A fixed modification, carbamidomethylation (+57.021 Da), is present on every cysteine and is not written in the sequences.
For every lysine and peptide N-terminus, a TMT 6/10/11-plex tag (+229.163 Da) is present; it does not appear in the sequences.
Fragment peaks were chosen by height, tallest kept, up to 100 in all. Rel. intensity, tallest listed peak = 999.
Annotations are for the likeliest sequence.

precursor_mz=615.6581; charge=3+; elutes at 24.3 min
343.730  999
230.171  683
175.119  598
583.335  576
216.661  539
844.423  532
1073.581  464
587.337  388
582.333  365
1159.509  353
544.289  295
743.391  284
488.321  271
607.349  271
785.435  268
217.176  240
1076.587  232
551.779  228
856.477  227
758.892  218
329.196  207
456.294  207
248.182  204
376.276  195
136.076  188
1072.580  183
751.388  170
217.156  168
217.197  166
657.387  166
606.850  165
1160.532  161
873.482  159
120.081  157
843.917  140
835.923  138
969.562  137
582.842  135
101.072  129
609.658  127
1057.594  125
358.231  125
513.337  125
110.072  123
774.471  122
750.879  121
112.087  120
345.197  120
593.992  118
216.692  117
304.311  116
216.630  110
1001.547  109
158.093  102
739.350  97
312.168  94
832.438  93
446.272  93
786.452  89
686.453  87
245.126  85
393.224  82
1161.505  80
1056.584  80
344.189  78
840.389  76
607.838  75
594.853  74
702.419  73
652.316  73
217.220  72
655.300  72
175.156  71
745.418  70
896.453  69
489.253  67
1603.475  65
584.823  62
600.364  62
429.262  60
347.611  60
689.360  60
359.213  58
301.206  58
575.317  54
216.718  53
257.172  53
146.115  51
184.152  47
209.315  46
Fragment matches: 112.087 [Imm-R-NH3]; 120.081 [Imm-F]; 136.076 [Imm-Y]; 158.093 [y1-NH3]; 175.119 [y1]; 230.171 [intact tag]; 312.168 [y3-NH3]; 329.196 [y3]; 343.730 [y4²⁺]; 345.197 [b1]; 489.253 [b3]; 609.658 [precursor-H2O³⁺]; 652.316 [b4]; 686.453 [y4]; 739.350 [b5]; 750.879 [y12²⁺]; 758.892 [b10²⁺]; 835.923 [b12²⁺]; 840.389 [b6]; 1159.509 [b9]
Leading candidate: DGSYSTFGDKPGR
Assignment confidence: 0.99
Modifications: only the fixed ones | Elemental formula: C75[13C]8H127N19[15N]2O26 | Error: +3.0 ppm | Matched intensity: 30% | Backbone bonds with an ion: 8 of 12 | Neutral mass: 1843.952 Da
Likely co-fragmented peptide: QQAADLISR/2 at m/z 615.86, with 488.321 [y4]; 743.391 [b5]; 745.418 [y7]; 856.477 [b6]; 873.482 [y8]; 969.562 [b7]

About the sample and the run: Species of origin: Rattus norvegicus. Cleaved with trypsin. Instrument = Q Exactive HF; fragmentation = HCD.